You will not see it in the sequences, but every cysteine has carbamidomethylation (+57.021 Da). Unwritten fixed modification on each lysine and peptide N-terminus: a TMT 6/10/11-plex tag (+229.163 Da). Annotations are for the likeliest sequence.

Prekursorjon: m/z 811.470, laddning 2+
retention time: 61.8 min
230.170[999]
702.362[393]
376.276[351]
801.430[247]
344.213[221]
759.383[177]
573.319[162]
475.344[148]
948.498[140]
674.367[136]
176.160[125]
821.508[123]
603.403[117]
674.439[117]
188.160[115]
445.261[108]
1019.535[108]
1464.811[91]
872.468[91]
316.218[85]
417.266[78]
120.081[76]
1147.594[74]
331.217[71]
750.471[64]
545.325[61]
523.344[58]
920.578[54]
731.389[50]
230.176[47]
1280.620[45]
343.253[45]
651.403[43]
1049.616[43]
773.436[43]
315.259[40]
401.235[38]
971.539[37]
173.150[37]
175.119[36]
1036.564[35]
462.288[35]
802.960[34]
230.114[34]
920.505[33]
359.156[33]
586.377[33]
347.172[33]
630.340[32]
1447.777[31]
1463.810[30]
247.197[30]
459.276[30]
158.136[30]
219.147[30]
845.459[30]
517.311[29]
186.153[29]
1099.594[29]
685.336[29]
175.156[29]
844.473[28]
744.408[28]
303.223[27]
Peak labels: Imm-F (120.081), tag ion (230.170), a1 (303.223), b1 (331.217), y1 (376.276), b2 (459.276), y2 (523.344), a3 (545.325), b3 (573.319), b4 (630.340), y3 (651.403), a5 (731.389), y4 (750.471), b5 (759.383), parent-NH3++ (802.960), a6 (844.473), b6 (872.468), b7 (971.539), y7 (1049.616), b8 (1099.594)
Peptide: TQNGEIVQFK
Estimated confidence: firm
PTMs: only the fixed ones; Monoisotopic mass: 1620.9241 Da; Organism: Homo sapiens

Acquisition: The sample under study is from Homo sapiens. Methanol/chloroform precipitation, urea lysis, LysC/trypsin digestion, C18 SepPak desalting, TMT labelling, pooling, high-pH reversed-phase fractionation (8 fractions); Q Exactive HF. Recorded for this sample: run type: fraction series; material: cells; fraction: 5. The proteins underwent trypsin digestion. The spectra come from Q Exactive HF, and fragmentation was by HCD.